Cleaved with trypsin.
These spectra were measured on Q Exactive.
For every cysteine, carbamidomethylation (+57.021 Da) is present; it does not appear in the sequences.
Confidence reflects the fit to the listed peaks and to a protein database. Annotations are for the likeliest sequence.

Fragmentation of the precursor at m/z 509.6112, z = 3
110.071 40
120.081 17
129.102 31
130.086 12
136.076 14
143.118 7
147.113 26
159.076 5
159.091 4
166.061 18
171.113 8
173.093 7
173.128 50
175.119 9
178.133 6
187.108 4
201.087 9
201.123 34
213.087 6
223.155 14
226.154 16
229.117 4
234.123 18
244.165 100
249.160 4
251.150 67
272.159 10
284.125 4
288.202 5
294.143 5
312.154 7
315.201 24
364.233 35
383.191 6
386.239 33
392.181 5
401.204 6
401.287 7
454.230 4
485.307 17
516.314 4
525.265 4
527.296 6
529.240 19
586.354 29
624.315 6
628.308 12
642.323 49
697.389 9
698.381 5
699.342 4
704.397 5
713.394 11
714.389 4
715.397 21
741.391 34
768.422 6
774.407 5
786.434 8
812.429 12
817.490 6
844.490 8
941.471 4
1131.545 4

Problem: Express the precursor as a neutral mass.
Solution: 1525.812 Da. Working: subtract the proton mass 1.00728 from the m/z, then multiply by 3.

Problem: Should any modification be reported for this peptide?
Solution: Nope.

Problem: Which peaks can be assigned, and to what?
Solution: 244.17 = y2; 251.15 = b2; 173.13 = internal TV-28; 642.32 = b5; 110.07 = H immonium; 364.23 = b3; 741.39 = b6; 201.12 = internal TV; 386.24 = y4; 129.10 = y1-18; 586.35 = y6; 147.11 = y1; 315.20 = y3; 715.40 = y7; 529.24 = internal HLYD; 485.31 = y5; 226.15 = y2-18; 136.08 = Y immonium; 223.16 = a2; 812.43 = b7; 130.09 = y1-17; 713.39 = a6; 272.16 = internal TVA; 201.09 = internal AE; 697.39 = y7-18; 786.43 = y8; 171.11 = internal VA; 173.09 = internal AE-28; 143.12 = internal VA-28; 768.42 = y8-18; 624.32 = b5-18; 527.30 = b4; 401.20 = internal VAET; 392.18 = internal LYD; 941.47 = b8

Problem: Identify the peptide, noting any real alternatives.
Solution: IHLYDVAETVAAPK
Reliability: confident

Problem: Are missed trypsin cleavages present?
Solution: The peptide contains none.

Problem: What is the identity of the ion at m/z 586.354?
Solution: For m/z 586.354, the assignment is y6: the last 6 residues (TVAAPK), charge 1+.